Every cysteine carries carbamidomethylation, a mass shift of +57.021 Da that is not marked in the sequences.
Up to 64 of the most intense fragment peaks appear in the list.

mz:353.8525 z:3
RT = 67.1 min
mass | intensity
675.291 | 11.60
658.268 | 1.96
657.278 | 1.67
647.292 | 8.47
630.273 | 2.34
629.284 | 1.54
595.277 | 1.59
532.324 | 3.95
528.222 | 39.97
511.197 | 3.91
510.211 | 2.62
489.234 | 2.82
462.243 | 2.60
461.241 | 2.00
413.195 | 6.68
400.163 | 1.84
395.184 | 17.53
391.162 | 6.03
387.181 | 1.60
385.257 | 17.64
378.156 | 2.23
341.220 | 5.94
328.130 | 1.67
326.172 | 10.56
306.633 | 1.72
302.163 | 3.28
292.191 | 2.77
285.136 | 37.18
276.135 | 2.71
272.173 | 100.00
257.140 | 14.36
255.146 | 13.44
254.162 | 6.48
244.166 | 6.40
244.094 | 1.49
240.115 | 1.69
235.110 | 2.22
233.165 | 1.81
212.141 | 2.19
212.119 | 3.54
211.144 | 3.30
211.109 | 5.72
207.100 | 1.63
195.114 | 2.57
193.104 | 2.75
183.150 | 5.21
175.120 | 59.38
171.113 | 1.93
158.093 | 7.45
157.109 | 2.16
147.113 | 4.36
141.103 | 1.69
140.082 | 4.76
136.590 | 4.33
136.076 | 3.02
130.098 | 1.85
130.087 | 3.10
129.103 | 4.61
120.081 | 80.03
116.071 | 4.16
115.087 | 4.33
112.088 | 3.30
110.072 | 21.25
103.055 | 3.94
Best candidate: HFQDFIPR (confidence 99%)
Molecular formula: C50H70N14O12
Monoisotopic mass: 1058.5298 Da
Mass error: +5.6 ppm
Intensity explained: 81%
Source protein: Transmembrane protein 135 (TMEM135, Q86UB9)
Species: Homo sapiens
Observed mass: 1058.536 Da
Identified fragments: 175.12 -> y1, 272.17 -> y2, 136.59 -> y2++, 385.26 -> y3, 532.32 -> y4, 285.14 -> b2, 413.20 -> b3, 207.10 -> b3++, 528.22 -> b4, 675.29 -> b5, 157.11 -> y1-H2O, 158.09 -> y1-NH3, 254.16 -> y2-H2O, 255.15 -> y2-NH3, 395.18 -> b3-H2O, 510.21 -> b4-H2O, 511.20 -> b4-NH3, 657.28 -> b5-H2O, 658.27 -> b5-NH3, 257.14 -> a2, 647.29 -> a5, 183.15 -> internal-IP-CO, 211.14 -> internal-IP, 244.09 -> internal-QD, 276.14 -> internal-FQ, 391.16 -> internal-FQD, 110.07 -> imm. H, 112.09 -> imm. R-NH3, 120.08 -> imm. F

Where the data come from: The material is from Homo sapiens. Conditions of this sample: method: Q Exactive, LC-MS/MS. Protease used: trypsin. Spectra were acquired by HCD fragmentation.